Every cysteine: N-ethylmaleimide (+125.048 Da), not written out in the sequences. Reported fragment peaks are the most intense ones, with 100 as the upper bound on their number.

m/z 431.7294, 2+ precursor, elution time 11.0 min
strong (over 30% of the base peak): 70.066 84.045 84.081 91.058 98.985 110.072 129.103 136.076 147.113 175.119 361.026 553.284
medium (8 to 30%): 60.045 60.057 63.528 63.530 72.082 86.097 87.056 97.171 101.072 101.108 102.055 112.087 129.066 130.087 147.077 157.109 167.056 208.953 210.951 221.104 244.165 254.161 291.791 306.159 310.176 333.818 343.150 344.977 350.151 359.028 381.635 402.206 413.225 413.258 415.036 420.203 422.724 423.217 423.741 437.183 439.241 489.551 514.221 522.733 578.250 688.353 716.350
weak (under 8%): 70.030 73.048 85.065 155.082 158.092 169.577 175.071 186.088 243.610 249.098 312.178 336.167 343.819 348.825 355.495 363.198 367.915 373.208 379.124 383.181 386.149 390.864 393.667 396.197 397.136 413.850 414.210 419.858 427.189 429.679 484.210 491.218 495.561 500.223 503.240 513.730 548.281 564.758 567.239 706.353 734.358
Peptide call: RPGQNYK (high)
Backbone bonds with an ion: 5 of 6 | Protein match: Eukaryotic translation initiation factor 4G2, isoform A (eIF4G2, Q9VCH1) | Protein's organism: Drosophila melanogaster | Order not shown by the fragments: G3-Q4
Explained peaks:
mz,ion
70.066,P immonium
84.045,Q-NH3 immonium
84.081,K-NH3 immonium
87.056,N immonium
101.072,Q immonium
101.108,K immonium
112.087,R-NH3 immonium
129.103,y1-H2O
130.087,y1-NH3
136.076,Y immonium
147.113,y1
254.161,b2
310.176,y2
422.724,precursor-H2O 2+
423.217,precursor-NH3 2+
439.241,b4
553.284,b5
688.353,a6
706.353,y6
716.350,b6

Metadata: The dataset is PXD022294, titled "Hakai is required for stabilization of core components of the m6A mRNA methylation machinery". The sample was prepared from Drosophila melanogaster. Conditions of this sample: strain: S2R+; material: cells; genotype: control knockdown (lacZ dsRNA). Digestion enzyme: trypsin. Measured on Q Exactive Plus (HCD).